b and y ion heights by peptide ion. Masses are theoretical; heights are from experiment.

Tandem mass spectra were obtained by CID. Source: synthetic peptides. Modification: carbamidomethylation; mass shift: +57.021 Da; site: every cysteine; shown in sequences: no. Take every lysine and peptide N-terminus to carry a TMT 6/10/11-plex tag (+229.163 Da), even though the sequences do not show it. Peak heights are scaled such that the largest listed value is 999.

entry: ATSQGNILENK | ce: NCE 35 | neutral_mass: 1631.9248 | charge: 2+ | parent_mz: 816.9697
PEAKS
301.207,213 b_1
376.276,361 y_1
402.255,255 b_2
489.287,255 b_3
490.319,999 y_2
572.830,21 y_8++
616.346,42 y_9++
617.346,425 b_4
619.361,723 y_3
674.367,213 b_5
732.445,999 y_4
788.410,617 b_6
845.529,319 y_5
901.494,850 b_7
959.572,234 y_6
1014.578,638 b_8
1016.594,872 y_7
1143.621,957 b_9
1144.652,638 y_8
1231.684,489 y_9
1257.664,319 b_10
1332.732,531 y_10

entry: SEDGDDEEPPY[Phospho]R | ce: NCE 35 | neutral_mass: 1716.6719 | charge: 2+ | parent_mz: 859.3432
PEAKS
317.202,10 b_1
418.149,20 y_2
446.245,50 b_2
515.201,30 y_3
561.272,380 b_3
612.254,999 y_4
618.293,10 b_4
636.724,10 y_10++
733.320,290 b_5
741.297,10 y_5
848.347,160 b_6
870.339,40 y_6
977.390,160 b_7
985.366,220 y_7
1100.393,20 y_8
1106.432,819 b_8
1157.415,290 y_9
1203.485,20 b_9
1272.442,40 y_10
1543.568,20 b_11

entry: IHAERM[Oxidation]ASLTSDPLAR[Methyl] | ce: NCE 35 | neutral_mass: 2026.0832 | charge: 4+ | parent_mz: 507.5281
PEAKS
189.135,30 y_1
235.658,370 y_4++
240.660,10 b_2++
260.172,70 y_2
276.179,20 b_3++
293.171,50 y_5++
336.687,40 y_6++
343.254,10 b_1
352.194,10 b_7+++
373.256,100 y_3
381.204,60 b_8+++
387.211,100 y_7++
418.751,130 b_5++
443.753,90 y_8++
449.906,20 y_12+++
452.582,539 b_10+++
470.309,999 y_4
480.313,50 b_2
481.592,150 b_11+++
487.269,180 y_9++
492.268,240 b_6++
516.600,10 y_14+++
519.935,979 b_12+++
522.788,20 y_10++
527.787,40 b_7++
551.350,10 b_3
552.286,80 b_13+++
562.286,50 y_15+++
571.303,140 b_8++
585.336,170 y_5
589.980,40 b_14+++
596.306,60 y_11++
613.659,100 b_15+++
627.845,549 b_9++
672.367,210 y_6
674.356,30 y_12++
678.369,310 b_10++
680.393,10 b_4
721.885,100 b_11++
738.877,20 y_13++
773.415,50 y_7
774.396,30 y_14++
779.398,280 b_12++

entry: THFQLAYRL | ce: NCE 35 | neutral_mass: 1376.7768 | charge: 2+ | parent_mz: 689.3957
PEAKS
288.203,40 y_2
331.218,200 b_1
372.206,300 b_4++
428.748,400 b_5++
451.266,80 y_3
455.761,20 y_7++
464.266,450 b_6++
468.277,210 b_2
522.303,150 y_4
524.290,120 y_8++
545.798,50 b_7++
615.345,380 b_3
623.848,999 b_8++
635.388,140 y_5
743.404,220 b_4
763.446,200 y_6
856.488,230 b_5
910.515,350 y_7
927.525,260 b_6
1047.573,480 y_8
1090.588,130 b_7

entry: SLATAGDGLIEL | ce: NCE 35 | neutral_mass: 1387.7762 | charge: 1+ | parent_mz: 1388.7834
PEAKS
430.286,50 b_2
501.323,110 b_3
602.371,140 b_4
673.408,180 b_5
730.430,80 b_6
845.457,999 b_7
902.478,250 b_8
1015.562,699 b_9
1128.646,809 b_10
1257.689,759 b_11

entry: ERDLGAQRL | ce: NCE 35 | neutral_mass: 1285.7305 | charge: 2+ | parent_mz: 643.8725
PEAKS
288.203,10 y_2
386.719,120 y_7++
416.262,10 y_3
436.245,10 b_6++
487.299,20 y_4
500.275,50 b_7++
515.314,80 b_2
544.320,200 y_5
578.325,839 b_8++
657.404,999 y_6
743.425,20 b_4
772.431,110 y_7
871.484,30 b_6
999.542,50 b_7

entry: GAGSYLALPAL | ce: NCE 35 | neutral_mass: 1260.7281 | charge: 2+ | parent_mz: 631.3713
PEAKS
300.192,509 y_3
413.276,60 y_4
484.313,20 y_5
597.397,20 y_6
778.430,40 b_6
849.467,110 b_7
962.551,999 b_8

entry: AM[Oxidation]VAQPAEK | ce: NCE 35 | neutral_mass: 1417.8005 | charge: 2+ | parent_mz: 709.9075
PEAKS
301.207,120 b_1
376.276,240 y_1
401.237,20 y_5++
448.243,70 b_2
505.318,70 y_2
547.311,160 b_3
559.807,50 y_8++
618.348,130 b_4
673.408,999 y_4
746.407,460 b_5
801.467,140 y_5
872.504,310 y_6
914.497,20 b_7
971.572,130 y_7
1043.539,260 b_8
1118.608,70 y_8

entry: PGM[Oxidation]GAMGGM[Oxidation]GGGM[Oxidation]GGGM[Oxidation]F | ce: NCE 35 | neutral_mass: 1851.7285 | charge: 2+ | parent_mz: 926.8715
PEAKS
484.186,210 y_5
531.280,158 b_3
631.221,158 y_6
659.338,473 b_5
688.243,263 y_7
745.264,263 y_8
790.379,999 b_6
802.286,736 y_9
847.400,368 b_7
904.422,368 b_8
949.321,105 y_10
1006.343,158 y_11
1051.457,894 b_9
1063.364,736 y_12
1108.479,210 b_10
1165.500,316 b_11
1194.405,368 y_13
1222.522,158 b_12
1322.463,158 y_15
1369.557,631 b_13
1426.578,158 b_14
1483.600,210 b_15
1540.621,105 b_16

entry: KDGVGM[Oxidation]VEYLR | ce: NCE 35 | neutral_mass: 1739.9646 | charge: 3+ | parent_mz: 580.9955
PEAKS
351.731,999 b_2++
429.776,200 b_4++
451.266,200 y_3
531.805,100 b_6++
645.860,200 b_8++
727.392,200 b_9++
783.934,200 b_10++
1039.524,100 y_9

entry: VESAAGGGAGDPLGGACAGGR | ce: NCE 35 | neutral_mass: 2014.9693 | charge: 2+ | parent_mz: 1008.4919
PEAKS
329.239,10 b_1
458.281,50 b_2
545.313,40 b_3
616.350,60 b_4
648.288,10 y_7
687.387,80 b_5
705.310,40 y_8
744.409,40 b_6
801.430,30 b_7
858.452,40 b_8
915.447,999 y_10
929.489,50 b_9
986.510,20 b_10
1030.474,10 y_11
1087.495,20 y_12
1101.537,739 b_11
1215.553,20 y_14
1272.575,20 y_15
1311.674,30 b_13
1329.596,50 y_16
1400.634,30 y_17
1471.671,10 y_18
1496.754,10 b_16
1558.703,30 y_19
1687.745,30 y_20